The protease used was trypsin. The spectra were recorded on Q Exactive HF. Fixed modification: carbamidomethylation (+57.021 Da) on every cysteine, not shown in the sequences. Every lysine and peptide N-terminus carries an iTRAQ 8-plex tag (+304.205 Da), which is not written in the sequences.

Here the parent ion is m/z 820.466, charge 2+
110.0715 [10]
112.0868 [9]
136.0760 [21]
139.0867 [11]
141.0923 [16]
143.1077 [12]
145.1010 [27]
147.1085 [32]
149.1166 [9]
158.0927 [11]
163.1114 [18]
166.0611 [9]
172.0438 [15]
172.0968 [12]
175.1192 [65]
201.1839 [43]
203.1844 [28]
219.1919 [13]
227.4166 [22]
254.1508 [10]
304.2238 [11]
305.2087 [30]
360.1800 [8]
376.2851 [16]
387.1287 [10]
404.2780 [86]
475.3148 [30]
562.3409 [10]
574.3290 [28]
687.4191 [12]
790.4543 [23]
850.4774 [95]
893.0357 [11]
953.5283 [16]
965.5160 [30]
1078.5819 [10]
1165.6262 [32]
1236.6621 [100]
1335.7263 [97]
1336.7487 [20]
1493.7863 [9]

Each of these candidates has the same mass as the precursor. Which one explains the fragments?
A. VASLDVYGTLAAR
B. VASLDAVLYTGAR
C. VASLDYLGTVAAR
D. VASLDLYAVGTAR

Candidate C: VASLDYLGTVAAR.

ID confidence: 99%
Identified fragments: 1236.6621: y12, 850.4774: y8, 404.2780: b1, 175.1192: y1, 1165.6262: y11, 965.5160: y9, 475.3148: b2, 574.3290: y6, 790.4543: b5, 136.0760: imm. Y, 376.2851: a1, 953.5283: b6, 687.4191: y7, 158.0927: y1-NH3, 562.3409: b3, 1078.5819: y10, 112.0868: imm. R-NH3